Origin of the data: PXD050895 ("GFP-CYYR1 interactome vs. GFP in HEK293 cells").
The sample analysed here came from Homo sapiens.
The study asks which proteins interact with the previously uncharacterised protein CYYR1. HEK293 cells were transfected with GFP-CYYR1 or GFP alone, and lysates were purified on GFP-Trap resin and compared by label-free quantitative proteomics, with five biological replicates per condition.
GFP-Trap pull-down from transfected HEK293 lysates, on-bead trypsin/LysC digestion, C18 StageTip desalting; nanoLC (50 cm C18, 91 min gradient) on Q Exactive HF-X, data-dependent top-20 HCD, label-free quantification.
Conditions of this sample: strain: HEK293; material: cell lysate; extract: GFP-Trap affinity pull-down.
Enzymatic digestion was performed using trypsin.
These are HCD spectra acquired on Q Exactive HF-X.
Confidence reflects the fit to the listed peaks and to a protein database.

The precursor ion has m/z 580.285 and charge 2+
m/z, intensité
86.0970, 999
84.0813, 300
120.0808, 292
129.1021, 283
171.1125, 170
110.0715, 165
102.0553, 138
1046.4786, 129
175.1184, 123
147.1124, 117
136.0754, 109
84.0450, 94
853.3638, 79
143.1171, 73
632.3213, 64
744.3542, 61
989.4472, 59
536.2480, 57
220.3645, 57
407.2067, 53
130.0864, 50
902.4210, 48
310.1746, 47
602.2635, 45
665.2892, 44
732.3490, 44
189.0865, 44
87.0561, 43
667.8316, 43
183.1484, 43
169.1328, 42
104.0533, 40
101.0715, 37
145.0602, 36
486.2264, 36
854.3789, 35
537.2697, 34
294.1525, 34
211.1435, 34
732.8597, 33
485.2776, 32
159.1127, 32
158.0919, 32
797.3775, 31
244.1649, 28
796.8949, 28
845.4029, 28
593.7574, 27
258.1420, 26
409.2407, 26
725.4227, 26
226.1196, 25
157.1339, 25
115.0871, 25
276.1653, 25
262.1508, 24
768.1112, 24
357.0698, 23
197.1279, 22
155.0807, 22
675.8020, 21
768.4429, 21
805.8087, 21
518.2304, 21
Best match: IGSGTYGDVYK, 0.99
PTMs: none
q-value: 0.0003
Protein's organism: Homo sapiens
Measured neutral mass: 1158.555 Da
Order not fixed by the main ion series: Y6-D8
Matched peaks:
84.0813,imm(K-17)
86.0970,imm(L/I)
129.1021,y1-18
130.0864,y1-17
136.0754,imm(Y)
143.1171,a2
145.0602,int GS
147.1124,y1
171.1125,b2
258.1420,b3
310.1746,y2
409.2407,y3
486.2264,y9-18^2+
744.3542,y6
845.4029,y7
902.4210,y8
989.4472,y9
1046.4786,y10
Probable co-eluting peptide: KSEEDGKEYHFISTEEMTR/4 at m/z 579.77, with y1 175.1184, y2 276.1653, y3 407.2067, y4 536.2480, y5 665.2892, y7 853.3638